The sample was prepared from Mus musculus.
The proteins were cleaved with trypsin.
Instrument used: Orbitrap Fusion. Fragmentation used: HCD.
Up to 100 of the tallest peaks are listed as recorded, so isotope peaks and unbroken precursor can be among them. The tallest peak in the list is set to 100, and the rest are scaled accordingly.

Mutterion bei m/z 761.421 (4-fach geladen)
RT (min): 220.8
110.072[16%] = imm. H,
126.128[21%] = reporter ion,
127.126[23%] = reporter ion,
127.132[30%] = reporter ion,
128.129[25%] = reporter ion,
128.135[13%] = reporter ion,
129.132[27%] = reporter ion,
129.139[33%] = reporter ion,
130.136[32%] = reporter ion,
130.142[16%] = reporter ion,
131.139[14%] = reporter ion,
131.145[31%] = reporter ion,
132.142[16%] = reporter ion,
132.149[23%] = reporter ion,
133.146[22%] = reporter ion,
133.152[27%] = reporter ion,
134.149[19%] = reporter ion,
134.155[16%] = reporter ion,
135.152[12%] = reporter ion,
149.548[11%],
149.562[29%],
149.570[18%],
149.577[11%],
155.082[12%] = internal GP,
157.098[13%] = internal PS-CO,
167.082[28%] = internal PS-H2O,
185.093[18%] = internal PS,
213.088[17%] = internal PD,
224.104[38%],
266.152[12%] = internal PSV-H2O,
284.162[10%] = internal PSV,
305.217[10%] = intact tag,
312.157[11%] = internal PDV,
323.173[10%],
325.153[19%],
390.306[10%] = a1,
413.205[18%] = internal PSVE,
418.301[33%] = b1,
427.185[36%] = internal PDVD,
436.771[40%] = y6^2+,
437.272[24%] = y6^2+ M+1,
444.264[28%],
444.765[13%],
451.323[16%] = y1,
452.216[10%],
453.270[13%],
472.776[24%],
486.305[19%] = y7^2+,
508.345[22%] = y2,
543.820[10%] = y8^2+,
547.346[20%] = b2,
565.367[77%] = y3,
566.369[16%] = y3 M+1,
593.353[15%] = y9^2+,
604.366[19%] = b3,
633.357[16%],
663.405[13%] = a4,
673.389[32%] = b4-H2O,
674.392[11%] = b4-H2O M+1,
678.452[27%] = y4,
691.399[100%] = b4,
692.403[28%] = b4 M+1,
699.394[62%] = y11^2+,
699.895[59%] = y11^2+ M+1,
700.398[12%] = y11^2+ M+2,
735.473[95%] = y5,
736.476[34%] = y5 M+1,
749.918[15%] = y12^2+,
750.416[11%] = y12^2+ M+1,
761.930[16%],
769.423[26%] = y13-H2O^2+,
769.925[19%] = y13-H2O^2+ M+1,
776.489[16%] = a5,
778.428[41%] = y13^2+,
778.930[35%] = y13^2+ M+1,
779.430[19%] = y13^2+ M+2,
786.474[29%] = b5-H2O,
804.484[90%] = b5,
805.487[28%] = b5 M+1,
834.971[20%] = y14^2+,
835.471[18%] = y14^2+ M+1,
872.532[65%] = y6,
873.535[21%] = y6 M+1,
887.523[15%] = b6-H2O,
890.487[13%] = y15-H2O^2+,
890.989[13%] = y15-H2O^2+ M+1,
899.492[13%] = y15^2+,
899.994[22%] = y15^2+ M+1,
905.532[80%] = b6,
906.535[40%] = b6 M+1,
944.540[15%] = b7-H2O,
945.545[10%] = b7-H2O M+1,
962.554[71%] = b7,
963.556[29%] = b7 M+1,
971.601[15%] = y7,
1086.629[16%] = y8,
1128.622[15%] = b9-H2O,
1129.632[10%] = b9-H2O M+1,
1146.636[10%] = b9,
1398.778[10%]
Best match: (tmtpro)-IEGSITGPSVEIGTPDVDVHGLGGK(tmtpro), almost certain, 99%
Mods: a TMTpro tag on the N-terminus and a TMTpro tag on K25
Theoretical neutral mass: 3041.6530 Da
Share of listed intensity explained: 89%
Bonds covered: 22 of 24
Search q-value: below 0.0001
Source protein: AHNAK nucleoprotein (Ahnak, E9Q616)
Location: 410-434
Measured neutral mass: 3041.655 Da